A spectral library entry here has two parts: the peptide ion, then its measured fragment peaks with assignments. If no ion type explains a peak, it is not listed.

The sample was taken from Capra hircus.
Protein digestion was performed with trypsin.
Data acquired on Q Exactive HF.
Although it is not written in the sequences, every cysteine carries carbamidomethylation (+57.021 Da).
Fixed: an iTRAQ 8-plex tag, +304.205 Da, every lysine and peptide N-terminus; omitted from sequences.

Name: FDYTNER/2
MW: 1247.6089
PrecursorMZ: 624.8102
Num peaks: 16
112.0871 146 R-17 immonium
136.0757 368 Y immonium
158.0925 109 y1-17
175.1191 724 y1
216.0994 92 internal TN
304.1628 136 y2
401.1789 123 y3-17
418.2050 144 y3
424.2835 88 a1
452.2800 159 b1
519.2520 152 y4
567.3052 470 b2
665.2879 102 y5-17
682.3145 999 y5
730.3681 109 b3
797.3433 212 y6
Certainty: secure